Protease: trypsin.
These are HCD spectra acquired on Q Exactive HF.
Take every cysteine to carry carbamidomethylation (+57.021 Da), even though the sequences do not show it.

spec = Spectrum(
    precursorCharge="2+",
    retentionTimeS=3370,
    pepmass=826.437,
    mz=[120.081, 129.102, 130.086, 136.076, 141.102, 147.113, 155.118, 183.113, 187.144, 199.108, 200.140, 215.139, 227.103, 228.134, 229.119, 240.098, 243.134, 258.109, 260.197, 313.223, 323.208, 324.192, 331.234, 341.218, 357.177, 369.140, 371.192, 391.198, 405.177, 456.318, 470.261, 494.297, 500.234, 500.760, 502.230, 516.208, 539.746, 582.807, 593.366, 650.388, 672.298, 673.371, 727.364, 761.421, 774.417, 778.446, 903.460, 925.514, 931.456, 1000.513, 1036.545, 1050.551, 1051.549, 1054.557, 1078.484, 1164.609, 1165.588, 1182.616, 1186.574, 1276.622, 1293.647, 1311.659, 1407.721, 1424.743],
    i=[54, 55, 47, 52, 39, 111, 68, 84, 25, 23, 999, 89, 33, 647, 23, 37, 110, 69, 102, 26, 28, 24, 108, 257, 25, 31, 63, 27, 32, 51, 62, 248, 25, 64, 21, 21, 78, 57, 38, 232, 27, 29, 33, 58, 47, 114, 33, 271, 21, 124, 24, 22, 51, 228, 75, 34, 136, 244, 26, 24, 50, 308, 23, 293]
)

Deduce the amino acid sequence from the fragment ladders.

A precursor at m/z 826.437 with charge 2+ means a neutral mass of 1650.859 Da.

Beginning at water plus a proton (19.018), read the y ions from the C-terminus:
y1 147.113: +128.095 = K
y2 260.197: +113.084 = L/I
y3 331.234: +71.037 = A
y4 494.297: +163.063 = Y
y5 593.366: +99.069 = V
y6 650.388: +57.022 = G
y7 778.446: +128.058 = Q
y8 925.514: +147.068 = F
y9 1054.557: +129.043 = E
y10 1182.616: +128.059 = Q
y11 1311.659: +129.043 = E
y12 1424.743: +113.084 = L/I
What remains between the final y ion and the whole peptide (MH+)? 227.12 = a gap that could be A + R, or L/I + N, or Q + V

Series: b; read from: N-terminus; start: a proton (1.007):
b2 228.134: +227.127 = a gap that could be A + R, or L/I + N, or Q + V
b3 341.218: +113.084 = L/I
b4 470.261: +129.043 = E
b6 727.364: +257.103 = a gap that could be A + W, or C(+57.02) + P, or E + Q

From these steps alone: <gap 227.127>LEQEFQGVYALK. Leu and Ile weigh the same, so both are written L.

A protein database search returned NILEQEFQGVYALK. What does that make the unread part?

227.127 = NI (calculated 227.127)
Calculated mass 1650.862 Da; observed 1650.859 Da.

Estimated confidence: 99%
Matched peaks:
  120.081 imm. F
  129.102 y1-H2O
  130.086 y1-NH3
  136.076 imm. Y
  147.113 y1
  200.140 a2
  215.139 LE-CO internal
  228.134 b2
  240.098 EQ-H2O internal
  243.134 LE internal
  258.109 EQ internal
  260.197 y2
  313.223 a3
  323.208 b3-H2O
  324.192 b3-NH3
  331.234 y3
  341.218 b3
  371.192 LEQ internal
  391.198 GVYA internal
  405.177 QEF internal
  470.261 b4
  494.297 y4
  500.234 LEQE internal
  582.807 y10-H2O^2
  593.366 y5
  650.388 y6
  727.364 b6
  761.421 y7-NH3
  778.446 y7
  925.514 y8
  1036.545 y9-H2O
  1054.557 y9
  1164.609 y10-H2O
  1165.588 y10-NH3
  1182.616 y10
  1293.647 y11-H2O
  1311.659 y11
  1407.721 y12-NH3
  1424.743 y12